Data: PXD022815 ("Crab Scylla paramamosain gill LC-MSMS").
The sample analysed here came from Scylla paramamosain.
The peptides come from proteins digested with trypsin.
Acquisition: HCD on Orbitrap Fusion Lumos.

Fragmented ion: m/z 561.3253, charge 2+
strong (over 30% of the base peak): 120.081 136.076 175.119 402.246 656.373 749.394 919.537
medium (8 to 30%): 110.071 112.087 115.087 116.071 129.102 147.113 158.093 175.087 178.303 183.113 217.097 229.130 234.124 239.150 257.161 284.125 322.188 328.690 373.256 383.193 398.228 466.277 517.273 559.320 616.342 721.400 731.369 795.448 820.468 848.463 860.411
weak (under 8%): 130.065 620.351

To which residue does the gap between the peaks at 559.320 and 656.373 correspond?
The observed gap, 97.053, agrees with the residue mass of proline (P), 97.053.

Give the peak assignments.
y6 (656.373), b7 (749.394), y1 (175.119), a8 (820.468), b8 (848.463), a7 (721.400), b4 (466.277), int PGE (284.125), y1-NH3 (158.093), y5 (559.320), a2 (183.113), immonium R-NH3 (112.087), int PGEV (383.193), y7-NH3 (795.448), y3 (373.256), y6^2+ (328.690), y2-NH3 (257.161), y7-NH3^2+ (398.228), b6 (620.351)

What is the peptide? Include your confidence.
[Gln->pyro-Glu]-QVVRPGEVVR, probability 99%

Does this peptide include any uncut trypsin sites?
Missed sites: 0.

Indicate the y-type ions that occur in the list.
y1, y3, y5 and y6.

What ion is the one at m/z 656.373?
Peak m/z 656.373 -> y6: the last 6 residues (PGEVVR), charge 1+.

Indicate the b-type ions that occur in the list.
b4, b6, b7 and b8.